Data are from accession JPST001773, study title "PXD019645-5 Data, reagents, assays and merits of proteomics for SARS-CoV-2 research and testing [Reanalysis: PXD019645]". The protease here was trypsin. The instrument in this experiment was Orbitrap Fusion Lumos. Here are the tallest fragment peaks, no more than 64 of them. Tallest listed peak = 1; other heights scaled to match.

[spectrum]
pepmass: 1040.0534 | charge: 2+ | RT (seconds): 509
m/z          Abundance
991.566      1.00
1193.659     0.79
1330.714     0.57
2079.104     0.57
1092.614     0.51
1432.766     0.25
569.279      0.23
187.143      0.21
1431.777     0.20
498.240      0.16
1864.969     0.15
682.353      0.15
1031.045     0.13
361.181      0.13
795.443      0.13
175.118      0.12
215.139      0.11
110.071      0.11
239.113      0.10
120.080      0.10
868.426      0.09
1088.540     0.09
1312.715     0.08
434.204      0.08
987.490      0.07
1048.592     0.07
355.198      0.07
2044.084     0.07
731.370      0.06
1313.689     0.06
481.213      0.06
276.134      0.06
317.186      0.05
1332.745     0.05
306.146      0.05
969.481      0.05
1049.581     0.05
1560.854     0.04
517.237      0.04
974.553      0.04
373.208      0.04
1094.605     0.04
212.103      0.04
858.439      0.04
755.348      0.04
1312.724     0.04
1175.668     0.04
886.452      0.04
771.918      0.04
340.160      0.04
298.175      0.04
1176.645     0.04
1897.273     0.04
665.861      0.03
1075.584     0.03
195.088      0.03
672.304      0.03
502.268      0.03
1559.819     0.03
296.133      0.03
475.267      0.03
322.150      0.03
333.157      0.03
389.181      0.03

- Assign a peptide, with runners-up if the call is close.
  TITGFQTHTTPVLLAHGER
Estimated confidence: high, 99%

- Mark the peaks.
  y9 = 991.566, y11 = 1193.659, y12 = 1330.714, parent = 2079.104, y10 = 1092.614, y5 = 569.279, a2 = 187.143, y13 = 1431.777, y4 = 498.240, y17 = 1864.969, y6 = 682.353, parent-H2O^2 = 1031.045, y3 = 361.181, y7 = 795.443, y1 = 175.118, b2 = 215.139, imm(H) = 110.071, int(TH) = 239.113, imm(F) = 120.080, b8-H2O = 868.426, b10 = 1088.540, y12-H2O = 1312.715, int(TGFQ) = 434.204, b9 = 987.490, b4-H2O = 355.198, b7-H2O = 731.370, y12-NH3 = 1313.689, y4-NH3 = 481.213, int(FQ) = 276.134, int(TGF) = 306.146, b9-H2O = 969.481, y9-NH3 = 974.553, b4 = 373.208, y11-H2O = 1175.668, b8 = 886.452, int(THT) = 340.160, b3-H2O = 298.175, y11-NH3 = 1176.645, y12^2 = 665.861, y10-NH3 = 1075.584, int(HG) = 195.088, b5-H2O = 502.268, y14 = 1559.819, int(THT-H2O) = 322.150, int(GFQ) = 333.157

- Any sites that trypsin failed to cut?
  The peptide contains none.

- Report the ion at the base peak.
  The ion y9 gives the peak at m/z 991.566; it corresponds to the last 9 residues (PVLLAHGER), charge 1+.

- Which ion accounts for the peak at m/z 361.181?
  m/z 361.181 represents y3, namely the last 3 residues (GER), charge 1+.